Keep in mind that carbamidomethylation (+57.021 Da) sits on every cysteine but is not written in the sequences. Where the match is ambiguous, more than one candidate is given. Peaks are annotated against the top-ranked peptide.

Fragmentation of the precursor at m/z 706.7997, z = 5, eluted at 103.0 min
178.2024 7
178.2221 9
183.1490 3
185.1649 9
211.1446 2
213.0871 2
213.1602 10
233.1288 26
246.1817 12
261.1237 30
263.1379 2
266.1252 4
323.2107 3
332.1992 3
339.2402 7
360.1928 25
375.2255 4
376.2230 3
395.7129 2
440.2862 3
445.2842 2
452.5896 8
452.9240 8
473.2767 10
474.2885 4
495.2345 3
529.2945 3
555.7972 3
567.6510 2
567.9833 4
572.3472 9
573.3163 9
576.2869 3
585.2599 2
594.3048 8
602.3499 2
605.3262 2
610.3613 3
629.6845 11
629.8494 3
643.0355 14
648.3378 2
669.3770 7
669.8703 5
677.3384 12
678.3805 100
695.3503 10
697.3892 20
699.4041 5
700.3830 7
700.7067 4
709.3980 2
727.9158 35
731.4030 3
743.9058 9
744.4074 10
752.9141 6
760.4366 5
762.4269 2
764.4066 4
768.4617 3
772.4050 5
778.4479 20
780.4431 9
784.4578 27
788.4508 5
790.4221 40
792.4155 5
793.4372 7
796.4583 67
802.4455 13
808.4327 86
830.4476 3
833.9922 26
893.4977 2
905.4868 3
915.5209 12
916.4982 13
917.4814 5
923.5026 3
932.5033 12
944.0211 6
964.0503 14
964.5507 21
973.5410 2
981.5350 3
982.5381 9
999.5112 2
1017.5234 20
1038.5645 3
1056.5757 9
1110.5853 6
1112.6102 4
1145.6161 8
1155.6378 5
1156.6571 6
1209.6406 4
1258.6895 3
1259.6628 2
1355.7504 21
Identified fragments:
183.15: internal-IP-CO
185.16: internal-VI-CO
211.14: internal-IP
213.16: internal-VI
233.13: internal-PY-CO
246.18: y2
261.12: internal-PY
263.14: internal-YV
266.13: b2
323.21: internal-PPK
339.24: internal-PLK
360.19: internal-VPY
375.23: y3
376.22: internal-YVI
395.71: b7-H2O++
440.29: internal-PLKT
452.59: y12+++
452.92: y12+++ 13C
473.28: internal-PYVI
474.29: y4
495.23: b4
567.65: b16+++
567.98: b16+++ 13C
572.35: internal-PYVIV
573.32: y10++
576.29: b5-H2O
594.30: b5
610.36: internal-PPKSSL
629.85: y11++
643.04: y17+++
669.38: y12-H2O++
669.87: y12-NH3++
677.34: b6-H2O
678.38: y12++
695.35: b6
700.38: b13-H2O++
709.40: b13++
727.92: y13++
731.40: y6
743.91: b14-H2O++
744.41: b14-H2O++ 13C
752.91: b14++
780.44: a7
784.46: y14++
790.42: b7-H2O
793.44: b15-H2O++
802.45: b15++
808.43: b7
833.99: y15++
905.49: b8
915.52: y16++
923.50: b17-H2O++
932.50: b17++
964.05: y17++
964.55: y17++ 13C
999.51: y9-H2O
1017.52: y9
1145.62: y10
1258.69: y11
1355.75: y12
Match: HQQTVTIPPKSSLSVPYVIVPLKTGQQEVEVK (confidence 99%)
Modified residues: none | Calculated monoisotopic mass: 3528.9556 Da | Intensity explained: 73% | Precursor neutral mass: 3528.962 Da | Residues whose order the peaks leave open: H1-Q2, Q3-T4, P9-L13, T24-Q26, Q27-E28, V31-K32

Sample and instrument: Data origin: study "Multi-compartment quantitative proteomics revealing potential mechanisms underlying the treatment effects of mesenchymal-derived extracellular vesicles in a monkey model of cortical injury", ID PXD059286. Taxonomy: Macaca mulatta. Proteins were subjected to digestion with trypsin. Instrument: Orbitrap Fusion Lumos (fragmentation by HCD).